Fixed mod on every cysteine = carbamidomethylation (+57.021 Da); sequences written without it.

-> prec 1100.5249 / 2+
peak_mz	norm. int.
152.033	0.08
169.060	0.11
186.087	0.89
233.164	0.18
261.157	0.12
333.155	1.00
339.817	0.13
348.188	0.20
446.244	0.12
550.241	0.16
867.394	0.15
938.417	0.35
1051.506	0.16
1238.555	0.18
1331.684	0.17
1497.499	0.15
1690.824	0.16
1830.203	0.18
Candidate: GQFISTSEIDALAAM(ox)VSDSNK
Estimated probability: 0.90
Modified residues: oxidation on M15 | Elemental formula: C92H150N24O36S | Precursor mass error: -0.6 ppm | Share of listed intensity explained: 72% | Precursor neutral mass: 2199.035 Da | Order not shown by the fragments: G1-Q2, S5-A11, A14-V16, S17-D18, N20-K21
Ion assignments: 169.060 is b2-NH3 | 186.087 is b2 | 261.157 is y2 | 333.155 is b3 | 348.188 is y3 | 446.244 is b4 | 550.241 is y5 | 867.394 is y8 | 938.417 is y9 | 1051.506 is y10

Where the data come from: Sample conditions: organism: Synechococcus sp; material: cells; medium: Aquil synthetic seawater. Proteolysis: trypsin. Spectrometer: Q Exactive.